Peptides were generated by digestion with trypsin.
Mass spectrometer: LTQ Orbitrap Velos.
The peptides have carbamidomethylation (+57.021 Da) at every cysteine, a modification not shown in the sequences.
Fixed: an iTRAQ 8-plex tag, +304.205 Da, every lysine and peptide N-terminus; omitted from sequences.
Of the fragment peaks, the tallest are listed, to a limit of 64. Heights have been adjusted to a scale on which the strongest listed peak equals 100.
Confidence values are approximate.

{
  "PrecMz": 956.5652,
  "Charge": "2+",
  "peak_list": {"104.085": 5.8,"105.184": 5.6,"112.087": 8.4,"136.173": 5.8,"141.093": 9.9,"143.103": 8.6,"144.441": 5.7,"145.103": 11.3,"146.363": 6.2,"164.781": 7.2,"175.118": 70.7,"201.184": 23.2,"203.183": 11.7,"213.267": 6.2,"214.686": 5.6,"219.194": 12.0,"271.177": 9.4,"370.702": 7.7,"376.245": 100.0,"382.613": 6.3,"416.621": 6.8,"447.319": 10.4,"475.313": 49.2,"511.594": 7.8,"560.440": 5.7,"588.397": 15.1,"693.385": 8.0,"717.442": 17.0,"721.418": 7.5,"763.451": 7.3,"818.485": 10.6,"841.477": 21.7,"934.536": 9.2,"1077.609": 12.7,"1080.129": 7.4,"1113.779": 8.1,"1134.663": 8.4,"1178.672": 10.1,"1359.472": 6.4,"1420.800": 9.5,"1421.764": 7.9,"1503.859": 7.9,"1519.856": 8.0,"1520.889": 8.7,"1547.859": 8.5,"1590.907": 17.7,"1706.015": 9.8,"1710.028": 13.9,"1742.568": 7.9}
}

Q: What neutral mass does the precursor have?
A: Evaluating 2 × (m/z − 1.00728) gives 1911.116 Da.

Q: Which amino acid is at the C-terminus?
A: Arginine, i.e. R.

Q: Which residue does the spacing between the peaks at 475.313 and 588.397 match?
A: Delta = 113.084; match: leucine or isoleucine (L/I) (residue mass 113.084).

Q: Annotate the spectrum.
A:
| m/z | ion |
|---|---|
| 175.12 | y(1) |
| 841.48 | y(8) |
| 376.25 | b(1) |
| 475.31 | b(2) |
| 588.40 | b(3) |
| 717.44 | b(4) |
| 818.49 | b(5) |
| 271.18 | y(2)-17 |
| 1077.61 | y(10)-17 |
| 1178.67 | y(11)-17 |
| 1420.80 | y(13)-17 |
| 1519.86 | y(14)-17 |
| 447.32 | a(2) |
| 112.09 | imm R-17 |

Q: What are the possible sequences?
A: AVIETPRGPNTIAIR (very strong, 99%)

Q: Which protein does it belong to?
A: Uncharacterized protein (PTTT1_LOCUS37578, A0A8J9SBM9), residues 100 to 114 (not unique: other genes encoding it, 1).

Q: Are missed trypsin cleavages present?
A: Missed sites: 1, after R7.